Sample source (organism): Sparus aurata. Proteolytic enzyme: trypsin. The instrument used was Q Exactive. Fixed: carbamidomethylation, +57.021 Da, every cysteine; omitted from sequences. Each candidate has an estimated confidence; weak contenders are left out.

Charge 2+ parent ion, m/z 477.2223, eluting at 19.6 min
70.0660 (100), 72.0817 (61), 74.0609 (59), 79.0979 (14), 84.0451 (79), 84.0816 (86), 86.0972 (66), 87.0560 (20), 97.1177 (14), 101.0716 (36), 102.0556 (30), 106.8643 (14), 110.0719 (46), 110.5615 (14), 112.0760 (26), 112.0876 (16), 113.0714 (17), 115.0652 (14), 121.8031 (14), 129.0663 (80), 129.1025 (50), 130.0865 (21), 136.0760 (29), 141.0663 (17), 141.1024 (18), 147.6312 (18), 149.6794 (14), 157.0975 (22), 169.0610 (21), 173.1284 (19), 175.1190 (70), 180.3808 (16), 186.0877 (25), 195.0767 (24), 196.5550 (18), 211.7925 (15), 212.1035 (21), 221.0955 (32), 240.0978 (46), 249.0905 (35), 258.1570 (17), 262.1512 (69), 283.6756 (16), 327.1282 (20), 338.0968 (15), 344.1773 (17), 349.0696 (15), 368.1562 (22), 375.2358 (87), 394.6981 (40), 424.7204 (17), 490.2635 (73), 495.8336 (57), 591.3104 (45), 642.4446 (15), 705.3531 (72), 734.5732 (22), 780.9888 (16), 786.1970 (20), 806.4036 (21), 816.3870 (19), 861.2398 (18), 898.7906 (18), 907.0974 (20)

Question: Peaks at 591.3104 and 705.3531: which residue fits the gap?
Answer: Gap 114.0427: asparagine (N), residue mass 114.0429.

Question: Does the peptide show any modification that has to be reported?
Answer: Yes, it is modified: oxidation on M1.

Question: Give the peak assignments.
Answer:
y1: 175.12
y2: 262.15
y3: 375.24
y4: 490.26
y5: 591.31
y6: 705.35
y7: 806.40
b2: 249.09
y6-18(2+): 344.18
y7-18(2+): 394.70
a2: 221.10
Imm-T: 74.06
Imm-L/I: 86.10
Imm-N: 87.06
Imm-R-17: 112.09

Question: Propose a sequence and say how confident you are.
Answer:
1. M[+15.9949]TNTDLSR (confident, 99%)

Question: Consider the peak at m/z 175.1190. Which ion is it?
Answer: The ion y1 accounts for m/z 175.1190: the last residue (R), charge 1+.

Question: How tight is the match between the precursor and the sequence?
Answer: The deviation from the calculated m/z of 477.2215 is +1.7 ppm.

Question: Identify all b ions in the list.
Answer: b2.

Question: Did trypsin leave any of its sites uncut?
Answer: There are none.